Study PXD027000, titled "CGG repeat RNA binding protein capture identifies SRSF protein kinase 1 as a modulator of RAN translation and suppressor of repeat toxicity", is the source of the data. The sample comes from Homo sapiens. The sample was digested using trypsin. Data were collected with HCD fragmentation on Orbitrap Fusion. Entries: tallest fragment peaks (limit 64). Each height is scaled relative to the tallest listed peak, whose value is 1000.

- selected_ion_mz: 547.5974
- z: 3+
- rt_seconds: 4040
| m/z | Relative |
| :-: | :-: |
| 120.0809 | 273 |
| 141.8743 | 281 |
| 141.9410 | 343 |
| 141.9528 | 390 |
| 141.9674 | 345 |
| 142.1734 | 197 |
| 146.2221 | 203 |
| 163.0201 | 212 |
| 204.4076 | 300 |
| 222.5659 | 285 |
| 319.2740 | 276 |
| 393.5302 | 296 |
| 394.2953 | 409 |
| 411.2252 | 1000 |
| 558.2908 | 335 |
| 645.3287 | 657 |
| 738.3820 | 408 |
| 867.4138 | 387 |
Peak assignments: 411.2252 = y3 | 558.2908 = y4 | 645.3287 = y5 | 738.3820 = b6 | 867.4138 = b7 | 120.0809 = imm. F
Shortlist:
#1 K[+8.0142]TEELEEESFPER[+10.0083] (fairly high)
Molecular formula: C57[13C]12H107N11[15N]6O28 | Calculated monoisotopic mass: 1639.7696 Da | Precursor error: +0.5 ppm | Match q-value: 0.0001 | Species: Homo sapiens | Residues whose order the peaks leave open: K1-E6, P11-R13